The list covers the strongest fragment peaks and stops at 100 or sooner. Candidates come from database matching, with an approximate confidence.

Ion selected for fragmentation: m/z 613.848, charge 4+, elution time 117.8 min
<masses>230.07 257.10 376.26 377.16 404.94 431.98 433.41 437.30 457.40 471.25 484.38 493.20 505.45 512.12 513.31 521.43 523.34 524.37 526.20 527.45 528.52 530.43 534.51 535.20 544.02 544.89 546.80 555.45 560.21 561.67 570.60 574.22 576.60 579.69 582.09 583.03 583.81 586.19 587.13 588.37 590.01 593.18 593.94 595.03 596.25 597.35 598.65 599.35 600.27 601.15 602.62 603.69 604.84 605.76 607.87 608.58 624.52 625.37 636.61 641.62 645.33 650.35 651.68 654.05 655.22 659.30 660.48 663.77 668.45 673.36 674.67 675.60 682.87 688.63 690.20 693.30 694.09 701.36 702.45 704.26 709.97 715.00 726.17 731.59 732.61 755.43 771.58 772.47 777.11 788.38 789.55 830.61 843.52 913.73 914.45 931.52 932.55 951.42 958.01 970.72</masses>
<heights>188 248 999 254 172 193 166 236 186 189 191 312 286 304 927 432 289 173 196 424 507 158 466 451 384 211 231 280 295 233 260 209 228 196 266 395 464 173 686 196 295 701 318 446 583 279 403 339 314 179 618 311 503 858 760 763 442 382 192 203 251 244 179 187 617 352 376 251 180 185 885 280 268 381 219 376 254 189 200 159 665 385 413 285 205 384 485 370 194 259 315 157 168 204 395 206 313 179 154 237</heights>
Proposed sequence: [TMT6plex]-GTLSAELTAAHFGGGGGLLHK[TMT6plex]
Reliability: 0.99
Also possible: none close
Monoisotopic mass: 2451.3640 Da
Backbone bonds with an ion: 9 of 20
Source protein: Nucleolar protein 14 (NOP14, P78316)
Fragment matches:
mz,ion
376.26,y1
513.31,y2
655.22,y11++
726.17,y13++
659.30,b5
788.38,b6
641.62,b11++
715.00,b12++
914.45,b18++
970.72,b19++
377.16,y1 isotope

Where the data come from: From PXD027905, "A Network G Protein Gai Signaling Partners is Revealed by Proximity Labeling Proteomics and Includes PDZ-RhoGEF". The sample was sourced from Homo sapiens. The proteins were cleaved with trypsin. Acquisition details: instrument Orbitrap Fusion, fragmentation CID. Fragments were measured at unit resolution, so match them within 0.5 m/z.